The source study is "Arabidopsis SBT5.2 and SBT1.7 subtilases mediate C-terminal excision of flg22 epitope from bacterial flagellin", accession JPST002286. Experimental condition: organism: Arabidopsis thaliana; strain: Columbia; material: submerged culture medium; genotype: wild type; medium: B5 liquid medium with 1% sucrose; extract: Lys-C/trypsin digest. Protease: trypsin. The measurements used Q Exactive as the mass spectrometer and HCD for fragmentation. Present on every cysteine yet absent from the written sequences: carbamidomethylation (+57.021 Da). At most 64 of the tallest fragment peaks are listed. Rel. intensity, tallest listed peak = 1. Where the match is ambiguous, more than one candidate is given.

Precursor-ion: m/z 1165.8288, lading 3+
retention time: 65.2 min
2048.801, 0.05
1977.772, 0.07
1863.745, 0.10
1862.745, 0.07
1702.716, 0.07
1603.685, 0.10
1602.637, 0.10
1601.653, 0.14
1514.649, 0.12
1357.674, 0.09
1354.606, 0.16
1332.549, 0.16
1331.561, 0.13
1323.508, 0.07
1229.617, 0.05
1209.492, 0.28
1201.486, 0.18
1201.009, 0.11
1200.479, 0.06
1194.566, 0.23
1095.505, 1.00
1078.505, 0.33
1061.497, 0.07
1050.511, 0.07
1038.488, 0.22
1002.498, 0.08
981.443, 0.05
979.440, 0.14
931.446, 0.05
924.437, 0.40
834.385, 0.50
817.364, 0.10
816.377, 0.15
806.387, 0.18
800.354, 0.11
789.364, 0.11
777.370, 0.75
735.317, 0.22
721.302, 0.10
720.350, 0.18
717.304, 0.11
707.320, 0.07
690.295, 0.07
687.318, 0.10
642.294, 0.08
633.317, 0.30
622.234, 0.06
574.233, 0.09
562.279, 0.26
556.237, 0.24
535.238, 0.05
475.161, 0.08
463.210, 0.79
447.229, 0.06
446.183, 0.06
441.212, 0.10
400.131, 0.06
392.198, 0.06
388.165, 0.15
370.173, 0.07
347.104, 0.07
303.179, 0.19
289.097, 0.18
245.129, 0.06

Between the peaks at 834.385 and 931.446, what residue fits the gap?
Between the peaks lies a gap of 97.061, matching proline (P), for which the residue mass is 97.053.

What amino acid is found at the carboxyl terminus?
R = arginine.

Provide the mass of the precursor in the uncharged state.
Multiplying (m/z − 1.00728) by 3 gives a neutral mass of 3494.465 Da.

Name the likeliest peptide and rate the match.
FLGECGAVPFPGTNADCTSCCVGNFGSAVCAGR - 0.99

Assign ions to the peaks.
1095.505 [y11+]; 463.210 [y4+]; 777.370 [y8+]; 834.385 [b8+]; 924.437 [y9+]; 1078.505 [b10+]; 633.317 [y6+]; 1209.492 [y23++]; 562.279 [y5+]; 556.237 [internal PGTNAD]; 1194.566 [y12+]; 1038.488 [y10+]; 735.317 [b7+]; 303.179 [y3+]; 806.387 [a8+]; 720.350 [y7+]; 289.097 [internal CGA]; 1354.606 [y13+]; 816.377 [b8-H2O+]; 388.165 [internal CGAV]; 1601.653 [y15+]; 1331.561 [y25++]; 1514.649 [y14+]; 717.304 [b7-H2O+]; 441.212 [internal PGTNA]; 1863.745 [y17+ isotope]; 1862.745 [y17+]; 707.320 [a7+]; 1977.772 [y18+]; 1702.716 [y16+]; 1050.511 [a10+]; 347.104 [internal GEC]; 370.173 [internal PGTN]; 1200.479 [y23-H2O++]; 447.229 [b4+]; 446.183 [y4-NH3+]; 245.129 [internal PF]; 931.446 [b9+]; 2048.801 [y19+]

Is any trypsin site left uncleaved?
None present.

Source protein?
Defensin-like protein 208 (At1g34047, Q2V2Q8, Arabidopsis thaliana), residues 34 to 66 (shared; other genes: 1).

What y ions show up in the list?
y3, y4, y5, y6, y7, y8, y9, y10, y11, y12, y13, y14, y15, y16, y17, y18, y19, y23 and y25.

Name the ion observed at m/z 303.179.
It is y3+ at m/z 303.179: the last 3 residues (AGR), charge 1+.